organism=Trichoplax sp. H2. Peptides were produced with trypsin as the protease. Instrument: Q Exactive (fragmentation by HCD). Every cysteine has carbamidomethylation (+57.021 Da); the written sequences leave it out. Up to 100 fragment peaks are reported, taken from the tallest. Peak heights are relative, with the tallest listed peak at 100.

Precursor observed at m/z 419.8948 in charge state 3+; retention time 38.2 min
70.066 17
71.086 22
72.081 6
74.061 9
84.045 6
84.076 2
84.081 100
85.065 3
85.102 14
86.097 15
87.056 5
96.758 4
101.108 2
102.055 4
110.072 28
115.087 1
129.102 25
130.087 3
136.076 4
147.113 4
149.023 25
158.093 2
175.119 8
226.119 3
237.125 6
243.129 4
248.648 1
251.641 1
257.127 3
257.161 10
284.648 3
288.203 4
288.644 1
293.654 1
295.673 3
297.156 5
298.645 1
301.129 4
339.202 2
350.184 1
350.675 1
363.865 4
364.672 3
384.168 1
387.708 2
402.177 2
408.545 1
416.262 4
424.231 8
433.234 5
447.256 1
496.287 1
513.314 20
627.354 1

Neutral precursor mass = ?
Subtract 1.00728 from the m/z and multiply the result by 3: 1256.663 Da.

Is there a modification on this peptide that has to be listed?
Nope.

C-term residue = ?
R, arginine.

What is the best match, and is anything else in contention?
#1 KTYHTNPQIR - firm, 99%

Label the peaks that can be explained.
y1 175.119 | y2 288.203 | y3 416.262 | y4 513.314 | y4 2+ 257.161 | y5 627.354 | y7 2+ 433.234 | y1-NH3 158.093 | y4-NH3 496.287 | y4-NH3 2+ 248.648 | y7-H2O 2+ 424.231 | b4-NH3 2+ 257.127 | b6-NH3 2+ 364.672 | a1 101.108 | internal PQI 339.202 | internal TYH-H2O 384.168 | internal TYH 402.177 | imm(P) 70.066 | imm(T) 74.061 | imm(Q-NH3) 84.045 | imm(K-NH3) 84.081 | imm(L/I) 86.097 | imm(N) 87.056 | imm(H) 110.072 | imm(Y) 136.076

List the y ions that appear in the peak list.
y1, y2, y3, y4, y5 and y7.